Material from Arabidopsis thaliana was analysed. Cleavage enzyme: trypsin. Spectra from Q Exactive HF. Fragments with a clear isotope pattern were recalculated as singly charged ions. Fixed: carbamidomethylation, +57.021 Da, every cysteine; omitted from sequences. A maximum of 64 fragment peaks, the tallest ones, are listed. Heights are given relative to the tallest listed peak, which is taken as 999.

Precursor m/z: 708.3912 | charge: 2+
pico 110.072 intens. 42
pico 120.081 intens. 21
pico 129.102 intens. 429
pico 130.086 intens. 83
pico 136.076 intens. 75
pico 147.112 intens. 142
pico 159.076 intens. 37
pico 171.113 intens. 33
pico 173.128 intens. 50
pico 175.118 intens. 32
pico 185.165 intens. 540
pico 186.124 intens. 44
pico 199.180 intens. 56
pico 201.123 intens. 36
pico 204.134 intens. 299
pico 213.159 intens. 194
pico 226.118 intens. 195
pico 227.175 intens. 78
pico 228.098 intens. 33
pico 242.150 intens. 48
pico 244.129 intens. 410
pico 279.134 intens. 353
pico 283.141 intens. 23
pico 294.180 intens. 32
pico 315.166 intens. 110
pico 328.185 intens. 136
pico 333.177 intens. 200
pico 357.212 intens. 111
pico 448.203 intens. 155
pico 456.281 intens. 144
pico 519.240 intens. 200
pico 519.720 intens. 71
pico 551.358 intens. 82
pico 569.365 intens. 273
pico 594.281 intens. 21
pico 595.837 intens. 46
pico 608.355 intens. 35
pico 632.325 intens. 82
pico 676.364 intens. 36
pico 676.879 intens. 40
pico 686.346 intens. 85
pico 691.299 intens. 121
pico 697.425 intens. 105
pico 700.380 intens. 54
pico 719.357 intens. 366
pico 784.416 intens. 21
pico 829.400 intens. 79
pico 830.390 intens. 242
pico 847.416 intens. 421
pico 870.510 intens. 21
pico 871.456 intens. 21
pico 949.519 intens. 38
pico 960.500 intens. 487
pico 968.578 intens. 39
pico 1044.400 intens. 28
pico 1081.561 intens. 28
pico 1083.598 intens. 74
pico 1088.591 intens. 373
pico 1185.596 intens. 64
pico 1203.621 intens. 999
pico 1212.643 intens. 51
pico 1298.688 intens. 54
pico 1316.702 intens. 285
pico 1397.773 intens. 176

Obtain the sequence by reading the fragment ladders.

Since the precursor at m/z 708.3912 has charge 2+, its neutral mass is 1414.768 Da.

Take water plus a proton (19.018) as the start and read the y series from the C-terminus:
y1 147.112: +128.094 = K
y2 204.134: +57.022 = G
y3 333.177: +129.043 = E
y4 448.203: +115.026 = D
y5 519.240: +71.037 = A
y6 632.325: +113.085 = L/I
y7 719.357: +87.032 = S
y8 847.416: +128.059 = Q
y9 960.500: +113.084 = L/I
y10 1088.591: +128.091 = K
y11 1203.621: +115.030 = D
y12 1316.702: +113.081 = L/I
Interval from the last y ion to the full peptide (MH+): 99.07 = V

b series read N-terminus first; origin at a proton (1.007):
b2 213.159: +212.152 = tentatively L/I + V, order unknown
b3 328.185: +115.026 = D
b4 456.281: +128.096 = K
b5 569.365: +113.084 = L/I
b6 697.425: +128.060 = Q
b? 968.578: +271.153 = residues not identified by this step
b? 1083.598: +115.020 = D
b? 1212.643: +129.045 = E
Beyond the last b ion, up to the whole peptide (MH+, less water): 185.12 = tentatively G + K, order unknown

The spectrum is assigned to VIDKIQSLADEGK, calculated mass 1414.767 Da. Caveat: nothing in these steps tells L from I.

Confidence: near certain, 99%
Ions assigned:
mz,ion
129.102,y1-H2O
130.086,y1-NH3
147.112,y1
173.128,SL-CO internal
185.165,a2
186.124,y2-H2O
201.123,SL internal
204.134,y2
213.159,b2
242.150,IQ internal
244.129,DK internal
315.166,y3-H2O
328.185,b3
333.177,y3
357.212,IDK internal
448.203,y4
456.281,b4
519.240,y5
551.358,b5-H2O
569.365,b5
632.325,y6
697.425,b6
719.357,y7
829.400,y8-H2O
830.390,y8-NH3
847.416,y8
960.500,y9
968.578,b9
1083.598,b10
1088.591,y10
1203.621,y11
1212.643,b11
1298.688,y12-H2O
1316.702,y12